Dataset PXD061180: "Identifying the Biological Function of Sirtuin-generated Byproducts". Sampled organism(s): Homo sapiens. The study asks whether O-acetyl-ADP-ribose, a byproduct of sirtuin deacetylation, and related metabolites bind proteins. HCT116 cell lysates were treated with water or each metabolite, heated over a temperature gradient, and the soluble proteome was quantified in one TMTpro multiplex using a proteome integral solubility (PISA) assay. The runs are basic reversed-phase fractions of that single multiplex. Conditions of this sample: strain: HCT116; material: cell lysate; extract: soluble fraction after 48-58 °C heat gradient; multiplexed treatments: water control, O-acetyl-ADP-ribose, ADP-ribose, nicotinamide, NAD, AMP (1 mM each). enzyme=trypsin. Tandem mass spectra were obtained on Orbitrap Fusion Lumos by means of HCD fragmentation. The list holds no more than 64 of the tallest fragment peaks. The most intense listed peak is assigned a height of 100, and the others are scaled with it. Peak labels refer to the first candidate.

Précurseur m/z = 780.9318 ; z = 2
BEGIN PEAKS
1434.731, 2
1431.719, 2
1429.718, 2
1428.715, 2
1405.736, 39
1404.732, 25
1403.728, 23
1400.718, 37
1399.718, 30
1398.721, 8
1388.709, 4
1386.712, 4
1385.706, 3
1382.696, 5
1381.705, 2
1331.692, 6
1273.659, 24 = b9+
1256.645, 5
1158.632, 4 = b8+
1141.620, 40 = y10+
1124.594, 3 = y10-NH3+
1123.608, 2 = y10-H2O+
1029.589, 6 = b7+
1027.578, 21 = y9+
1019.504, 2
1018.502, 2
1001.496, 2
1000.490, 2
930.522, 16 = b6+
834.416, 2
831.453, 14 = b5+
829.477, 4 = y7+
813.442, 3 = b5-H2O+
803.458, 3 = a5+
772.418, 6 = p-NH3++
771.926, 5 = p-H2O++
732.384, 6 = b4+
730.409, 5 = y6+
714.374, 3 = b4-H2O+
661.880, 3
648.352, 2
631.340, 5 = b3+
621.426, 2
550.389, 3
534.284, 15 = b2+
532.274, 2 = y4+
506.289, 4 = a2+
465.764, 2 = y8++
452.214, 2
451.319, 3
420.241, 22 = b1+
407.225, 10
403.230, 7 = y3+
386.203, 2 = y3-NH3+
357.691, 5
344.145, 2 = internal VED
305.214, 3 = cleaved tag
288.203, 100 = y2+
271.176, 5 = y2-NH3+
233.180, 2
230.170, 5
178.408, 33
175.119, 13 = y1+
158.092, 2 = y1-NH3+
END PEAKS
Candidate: [+304.2071]-DNPTVVVEDLR (prob. 0.99)
PTMs: a TMTpro tag on the N-terminus
Intensity explained: 56%
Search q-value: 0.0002
Residues the ladder does not order: none